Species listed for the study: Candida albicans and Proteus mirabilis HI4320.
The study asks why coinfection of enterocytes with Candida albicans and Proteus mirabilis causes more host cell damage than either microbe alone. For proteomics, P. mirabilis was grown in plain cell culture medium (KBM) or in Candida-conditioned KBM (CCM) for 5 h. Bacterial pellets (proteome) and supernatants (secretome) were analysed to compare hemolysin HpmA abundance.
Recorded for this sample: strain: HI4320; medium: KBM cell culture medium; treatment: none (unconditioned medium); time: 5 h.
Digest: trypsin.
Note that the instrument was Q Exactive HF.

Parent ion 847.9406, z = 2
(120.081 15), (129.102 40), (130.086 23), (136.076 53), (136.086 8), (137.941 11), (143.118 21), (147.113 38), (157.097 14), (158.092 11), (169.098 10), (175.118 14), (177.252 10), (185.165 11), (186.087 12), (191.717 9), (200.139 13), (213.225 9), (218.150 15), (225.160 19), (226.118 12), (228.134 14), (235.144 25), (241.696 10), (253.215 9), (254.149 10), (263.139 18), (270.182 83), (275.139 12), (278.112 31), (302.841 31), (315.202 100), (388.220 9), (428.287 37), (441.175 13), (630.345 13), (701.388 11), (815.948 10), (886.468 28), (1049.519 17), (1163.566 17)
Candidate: VGIVYNYANASDLPAK (confidence 99%)
Molecular formula: C77H119N19O24
Precursor mass error: -0.5 ppm
Intensity explained: 72%
Protein: asparaginase (ansB, B4EVA1)
Taxon: Proteus mirabilis
Residues whose order the peaks leave open: V1-G2, V4-Y5, A8-N9, S11-D12
Annotation: y3 (315.202) | b3 (270.182) | imm Y (136.076) | a2 (129.102) | y1 (147.113) | y4 (428.287) | internal YN (278.112) | y9 (886.468) | internal VY-CO (235.144) | y1-NH3 (130.086) | internal VY (263.139) | y10 (1049.519) | y11 (1163.566) | y2 (218.150) | b2 (157.097) | y2-H2O (200.139) | internal YNY (441.175) | y6 (630.345) | internal AN (186.087) | y7 (701.388) | internal AN-CO (158.092) | internal PA (169.098)